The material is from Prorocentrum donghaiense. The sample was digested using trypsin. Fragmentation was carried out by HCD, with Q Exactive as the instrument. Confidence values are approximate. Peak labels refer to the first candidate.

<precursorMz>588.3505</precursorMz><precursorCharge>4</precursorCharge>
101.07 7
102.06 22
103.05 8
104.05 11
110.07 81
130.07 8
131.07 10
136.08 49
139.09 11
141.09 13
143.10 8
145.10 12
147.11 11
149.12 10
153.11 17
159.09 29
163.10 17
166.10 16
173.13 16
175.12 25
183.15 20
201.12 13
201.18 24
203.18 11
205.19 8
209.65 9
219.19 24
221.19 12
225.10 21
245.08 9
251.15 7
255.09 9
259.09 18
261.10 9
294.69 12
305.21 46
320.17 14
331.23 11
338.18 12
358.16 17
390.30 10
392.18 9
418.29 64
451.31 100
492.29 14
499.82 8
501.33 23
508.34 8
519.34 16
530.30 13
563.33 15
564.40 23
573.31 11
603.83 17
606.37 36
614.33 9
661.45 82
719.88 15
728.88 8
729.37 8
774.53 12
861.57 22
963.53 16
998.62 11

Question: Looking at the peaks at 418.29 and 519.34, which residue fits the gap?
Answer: Spacing 101.05 -> threonine (T), residue mass 101.05.

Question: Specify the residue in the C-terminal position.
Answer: K = lysine.

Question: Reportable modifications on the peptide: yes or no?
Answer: Yes (an iTRAQ 8-plex tag on the N-terminus and an iTRAQ 8-plex tag on K15).

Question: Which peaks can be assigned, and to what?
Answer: 451.31 -> y1 | 564.40 -> y2 | 661.45 -> y3 | 331.23 -> y3²⁺ | 774.53 -> y4 | 861.57 -> y5 | 998.62 -> y6 | 499.82 -> y6²⁺ | 418.29 -> b1 | 519.34 -> b2 | 606.37 -> b3 | 963.53 -> b6 | 501.33 -> b2-H2O | 390.30 -> a1 | 173.13 -> int SI-CO | 201.12 -> int SI | 225.10 -> int HS | 245.08 -> int ED | 251.15 -> int LH | 320.17 -> int LHS-H2O | 338.18 -> int LHS | 358.16 -> int IED | 392.18 -> int DIY | 102.06 -> immonium E | 110.07 -> immonium H | 136.08 -> immonium Y | 305.21 -> cleaved tag

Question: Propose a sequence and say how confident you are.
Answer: (+304.21)-ITSIEDIYLHSLPIK(+304.21)
Probability correct: 0.99

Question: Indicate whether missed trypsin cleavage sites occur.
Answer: No.

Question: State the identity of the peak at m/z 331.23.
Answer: It is y3²⁺ at m/z 331.23: the last 3 residues (PIK), charge 2+.